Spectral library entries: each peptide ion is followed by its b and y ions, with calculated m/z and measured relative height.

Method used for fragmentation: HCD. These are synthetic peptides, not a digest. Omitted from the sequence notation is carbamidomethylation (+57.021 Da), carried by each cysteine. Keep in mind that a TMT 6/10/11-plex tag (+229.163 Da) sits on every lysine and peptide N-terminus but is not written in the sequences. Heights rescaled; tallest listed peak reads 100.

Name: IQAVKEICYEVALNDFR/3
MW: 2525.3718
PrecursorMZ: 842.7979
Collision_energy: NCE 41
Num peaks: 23
175.119 33 y1+
322.187 100 y2+
343.254 25 b1+
471.313 31 b2+
499.842 8 b5++
542.350 26 b3+
551.257 2 y4+
564.363 18 b6++
620.905 7 b7++
641.418 16 b4+
664.341 3 y5+
700.920 10 b8++
735.378 4 y6+
782.452 4 b9++
834.447 7 y7+
846.973 8 b10++
896.508 2 b11++
963.489 3 y8+
998.676 1 b5+
1126.553 3 y9+
1286.583 3 y10+
1399.667 2 y11+
1528.710 2 y12+

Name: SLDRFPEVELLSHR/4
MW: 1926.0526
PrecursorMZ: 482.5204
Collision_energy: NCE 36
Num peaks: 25
156.593 3 y2++
175.119 22 y1+
200.109 4 y3++
252.145 2 y6+++
256.651 4 y4++
312.178 9 y2+
313.193 2 y5++
317.202 2 b1+
351.211 9 b4++
399.210 60 y3+
424.745 16 b5++
430.286 1 b2+
473.271 3 b6++
512.294 40 y4+
537.793 88 b7++
545.313 5 b3+
587.327 34 b8++
625.378 19 y5+
651.848 100 b9++
708.390 16 b10++
754.421 8 y6+
764.932 1 b11++
853.489 1 y7+
1074.578 3 b7+
1302.689 4 b9+

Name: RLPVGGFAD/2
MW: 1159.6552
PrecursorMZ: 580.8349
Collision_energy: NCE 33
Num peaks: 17
134.045 8 y1+
205.082 23 y2+
348.242 11 b4++
352.150 6 y3+
376.753 7 b5++
386.271 14 b1+
405.263 15 b6++
466.193 3 y5+
478.798 72 b7++
499.355 6 b2+
514.316 100 b8++
662.314 8 y7+
695.477 4 b4+
752.498 4 b5+
775.398 7 y8+
809.519 12 b6+
956.588 11 b7+